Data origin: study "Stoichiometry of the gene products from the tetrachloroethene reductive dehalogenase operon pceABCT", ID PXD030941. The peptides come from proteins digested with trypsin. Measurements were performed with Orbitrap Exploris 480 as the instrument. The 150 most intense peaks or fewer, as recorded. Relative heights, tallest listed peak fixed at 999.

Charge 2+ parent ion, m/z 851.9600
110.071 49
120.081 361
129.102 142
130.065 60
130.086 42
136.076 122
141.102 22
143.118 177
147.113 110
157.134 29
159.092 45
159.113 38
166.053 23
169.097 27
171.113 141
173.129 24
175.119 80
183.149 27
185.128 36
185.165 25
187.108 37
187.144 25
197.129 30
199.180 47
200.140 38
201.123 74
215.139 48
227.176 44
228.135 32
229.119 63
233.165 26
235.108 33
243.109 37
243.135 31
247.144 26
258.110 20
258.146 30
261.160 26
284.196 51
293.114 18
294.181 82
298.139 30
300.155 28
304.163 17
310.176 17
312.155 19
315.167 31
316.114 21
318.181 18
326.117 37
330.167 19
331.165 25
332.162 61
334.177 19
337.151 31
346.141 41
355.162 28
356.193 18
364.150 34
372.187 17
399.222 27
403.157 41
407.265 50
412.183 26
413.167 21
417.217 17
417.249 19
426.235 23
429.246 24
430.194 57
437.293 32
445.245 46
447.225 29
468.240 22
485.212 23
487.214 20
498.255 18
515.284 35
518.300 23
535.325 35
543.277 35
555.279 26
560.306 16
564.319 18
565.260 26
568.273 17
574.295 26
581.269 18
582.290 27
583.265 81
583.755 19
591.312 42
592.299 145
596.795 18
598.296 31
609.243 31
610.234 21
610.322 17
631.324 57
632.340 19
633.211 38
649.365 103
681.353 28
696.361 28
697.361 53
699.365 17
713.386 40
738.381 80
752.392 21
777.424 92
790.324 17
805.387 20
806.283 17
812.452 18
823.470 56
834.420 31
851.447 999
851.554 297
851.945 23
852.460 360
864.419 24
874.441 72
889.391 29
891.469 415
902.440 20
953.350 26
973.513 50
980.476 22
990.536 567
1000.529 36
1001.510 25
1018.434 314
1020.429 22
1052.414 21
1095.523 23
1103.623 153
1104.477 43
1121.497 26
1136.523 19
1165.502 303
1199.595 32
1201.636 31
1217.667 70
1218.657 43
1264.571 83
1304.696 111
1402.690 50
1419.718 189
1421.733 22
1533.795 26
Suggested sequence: GILDSNIVNQNQLFK, confident
PTMs: none; Molecular formula: C75H123N21O24; Theoretical neutral mass: 1701.9050 Da; Precursor error: +0.3 ppm; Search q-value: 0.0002; Order not fixed by the main ion series: G1-I2
Peaks accounted for: {"990.536": "y8", "891.469": "y7", "120.081": "F immonium", "1419.718": "y12", "143.118": "a2", "1103.623": "y9", "129.102": "y1-H2O", "171.113": "b2", "1304.696": "y11", "147.113": "y1", "649.365": "y5", "777.424": "y6", "294.181": "y2", "583.265": "b6-NH3", "201.123": "internal-LD-CO", "874.441": "y7-NH3", "1217.667": "y10", "229.119": "internal-LD", "430.194": "internal-LDSN", "284.196": "b3", "973.513": "y8-NH3", "407.265": "y3", "1402.690": "y12-NH3", "199.180": "internal-IL-CO", "227.176": "internal-IL", "130.086": "y1-NH3", "713.386": "b7", "200.140": "internal-NI-CO", "243.109": "internal-NQ", "535.325": "y4", "228.135": "internal-NI", "315.167": "internal-SNI", "696.361": "b7-NH3", "399.222": "b4", "582.290": "b6-H2O", "233.165": "internal-LF-CO", "261.160": "internal-LF", "518.300": "y4-NH3", "485.212": "internal-NQNQ", "468.240": "b5-H2O", "632.340": "y5-NH3", "356.193": "internal-NQL", "812.452": "b8"}